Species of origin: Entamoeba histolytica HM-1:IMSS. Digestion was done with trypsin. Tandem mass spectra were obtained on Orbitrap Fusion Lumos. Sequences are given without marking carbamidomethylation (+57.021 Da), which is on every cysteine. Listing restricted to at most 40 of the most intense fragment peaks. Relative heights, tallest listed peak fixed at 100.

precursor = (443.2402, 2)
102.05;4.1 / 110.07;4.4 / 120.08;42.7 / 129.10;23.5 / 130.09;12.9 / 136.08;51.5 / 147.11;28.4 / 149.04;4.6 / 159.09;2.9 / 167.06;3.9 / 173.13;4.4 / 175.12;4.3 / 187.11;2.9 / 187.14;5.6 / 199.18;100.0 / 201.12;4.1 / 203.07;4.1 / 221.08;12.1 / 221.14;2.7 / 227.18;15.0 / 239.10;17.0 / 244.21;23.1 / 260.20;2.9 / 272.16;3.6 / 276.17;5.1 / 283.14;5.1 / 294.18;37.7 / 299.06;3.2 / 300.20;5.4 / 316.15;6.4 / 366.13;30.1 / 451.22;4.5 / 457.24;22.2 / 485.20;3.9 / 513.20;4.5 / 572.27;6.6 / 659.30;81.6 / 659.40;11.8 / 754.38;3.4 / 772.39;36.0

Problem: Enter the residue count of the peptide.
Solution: Its length is 7 residues.

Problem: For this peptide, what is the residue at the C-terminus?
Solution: K = lysine.

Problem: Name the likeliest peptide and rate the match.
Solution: IISDYFK [99%]

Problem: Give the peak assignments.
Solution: {"147.11": "y1", "294.18": "y2", "457.24": "y3", "572.27": "y4", "659.30": "y5", "772.39": "y6", "227.18": "b2", "129.10": "y1-H2O", "130.09": "y1-NH3", "276.17": "y2-H2O", "754.38": "y6-H2O", "199.18": "a2", "173.13": "IS-CO internal", "201.12": "IS internal", "203.07": "SD internal", "316.15": "ISD internal", "366.13": "SDY internal", "513.20": "SDYF internal", "120.08": "Imm-F", "136.08": "Imm-Y"}

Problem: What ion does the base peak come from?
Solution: The peak at m/z 199.18 comes from a2, that is, the first 2 residues (II), charge 1+, minus CO.